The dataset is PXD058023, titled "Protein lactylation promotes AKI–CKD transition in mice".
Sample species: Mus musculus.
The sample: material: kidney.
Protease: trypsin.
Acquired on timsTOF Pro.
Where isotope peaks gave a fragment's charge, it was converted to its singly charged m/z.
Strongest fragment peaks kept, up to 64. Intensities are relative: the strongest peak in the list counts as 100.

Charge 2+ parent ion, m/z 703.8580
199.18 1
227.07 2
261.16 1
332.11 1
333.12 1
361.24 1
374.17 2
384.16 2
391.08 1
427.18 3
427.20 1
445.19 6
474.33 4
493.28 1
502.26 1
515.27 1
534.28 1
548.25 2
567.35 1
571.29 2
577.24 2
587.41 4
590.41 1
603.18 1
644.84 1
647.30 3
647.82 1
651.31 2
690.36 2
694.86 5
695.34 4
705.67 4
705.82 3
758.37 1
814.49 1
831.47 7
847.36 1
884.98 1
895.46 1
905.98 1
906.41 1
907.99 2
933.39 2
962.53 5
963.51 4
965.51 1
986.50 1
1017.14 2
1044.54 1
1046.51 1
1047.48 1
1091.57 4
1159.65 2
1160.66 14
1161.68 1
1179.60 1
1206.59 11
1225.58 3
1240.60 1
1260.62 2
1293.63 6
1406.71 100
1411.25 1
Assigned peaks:
361.24,y2 +K[+86.0368]K
474.33,y3 +I
587.41,y4 +I
831.47,y6 +ED
962.53,y7 +M
1091.57,y8 +E
1206.59,y9 +D
1293.63,y10 +S
445.19,b4
933.39,b8
1260.62,b10 +IK[+86.0368]
427.18,b4-18
694.86,parent-18(2+)
695.34,parent-17(2+)
1406.71,parent
332.11,int(SDE)
Match: ISDEMEDIIK[+86.0368]K
How sure: fairly confident
Monoisotopic mass: 1405.7010 Da | Share of listed intensity explained: 65% | Cleavages seen: 9 of 10 | Neutral mass: 1405.701 Da